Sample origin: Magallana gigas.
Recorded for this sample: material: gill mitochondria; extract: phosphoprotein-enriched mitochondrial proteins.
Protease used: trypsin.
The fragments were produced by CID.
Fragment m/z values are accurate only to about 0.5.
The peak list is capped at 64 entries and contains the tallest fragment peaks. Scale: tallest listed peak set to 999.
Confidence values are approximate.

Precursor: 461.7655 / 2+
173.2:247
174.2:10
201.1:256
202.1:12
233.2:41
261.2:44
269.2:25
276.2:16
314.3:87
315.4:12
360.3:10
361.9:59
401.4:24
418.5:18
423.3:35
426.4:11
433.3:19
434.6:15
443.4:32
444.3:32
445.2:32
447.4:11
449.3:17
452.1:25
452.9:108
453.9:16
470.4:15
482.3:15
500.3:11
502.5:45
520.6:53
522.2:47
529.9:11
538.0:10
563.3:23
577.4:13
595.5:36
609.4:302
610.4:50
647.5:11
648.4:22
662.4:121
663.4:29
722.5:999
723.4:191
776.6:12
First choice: SLLSVFEK (very high, 99%)
Elemental formula: C43H71N9O13
Explained intensity: 74%
Backbone bonds with an ion: 4 of 7
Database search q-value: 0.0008
Neutral mass: 921.516 Da
Stretches of unproven order: S1-L2, F6-K8
Fragment ions: [(173.2, "a2"), (201.1, "b2"), (314.3, "b3"), (361.9, "y6(2+)"), (401.4, "b4"), (423.3, "y3"), (452.9, "parent-18(2+)"), (522.2, "y4"), (609.4, "y5"), (610.4, "y5 iso1"), (722.5, "y6"), (723.4, "y6 iso1")]